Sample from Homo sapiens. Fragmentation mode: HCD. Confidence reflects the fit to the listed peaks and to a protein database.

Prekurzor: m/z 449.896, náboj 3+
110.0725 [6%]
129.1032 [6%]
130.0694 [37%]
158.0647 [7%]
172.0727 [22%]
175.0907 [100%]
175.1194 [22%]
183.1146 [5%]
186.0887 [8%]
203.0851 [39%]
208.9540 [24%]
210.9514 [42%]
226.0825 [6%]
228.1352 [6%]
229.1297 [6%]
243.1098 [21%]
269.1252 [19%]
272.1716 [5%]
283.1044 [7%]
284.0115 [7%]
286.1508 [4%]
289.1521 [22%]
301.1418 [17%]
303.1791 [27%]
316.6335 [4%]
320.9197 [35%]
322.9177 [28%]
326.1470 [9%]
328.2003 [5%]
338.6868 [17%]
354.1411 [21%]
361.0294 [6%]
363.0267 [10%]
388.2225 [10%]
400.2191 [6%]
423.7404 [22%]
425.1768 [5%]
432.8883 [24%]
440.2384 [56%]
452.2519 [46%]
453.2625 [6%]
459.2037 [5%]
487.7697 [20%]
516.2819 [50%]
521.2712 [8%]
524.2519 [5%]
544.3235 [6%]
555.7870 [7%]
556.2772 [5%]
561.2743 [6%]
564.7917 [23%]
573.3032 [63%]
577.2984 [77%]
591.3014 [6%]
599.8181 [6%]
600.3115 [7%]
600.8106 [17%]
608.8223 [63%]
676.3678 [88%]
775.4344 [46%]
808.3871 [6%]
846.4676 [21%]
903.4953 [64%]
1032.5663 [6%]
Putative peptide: MANGAGAVVHHQR
Match probability: 99%
Modified residues: none; Elemental formula: C55H90N22O16S; Monoisotopic mass: 1346.6626 Da; Share of listed intensity explained: 69%; From protein: Epsin-3 (EPN3, Q9H201); Protein's organism: Homo sapiens; Order not shown by the fragments: none
What each peak is:
  175.0907 a2
  676.3678 y5
  577.2984 y4
  903.4953 y8
  608.8223 y12^2
  573.3032 y11^2
  440.2384 y3
  516.2819 y10^2
  452.2519 y8^2
  775.4344 y6
  203.0851 b2
  303.1791 y2
  564.7917 y11-NH3^2
  175.1194 y1
  423.7404 y7^2
  289.1521 y4^2
  172.0727 internal-NG
  243.1098 internal-ANG
  846.4676 y7
  487.7697 y9^2
  338.6868 y5^2
  388.2225 y6^2
  186.0887 internal-AN
  600.3115 y12-NH3^2
  110.0725 H immonium
  228.1352 internal-GAV
  286.1508 y2-NH3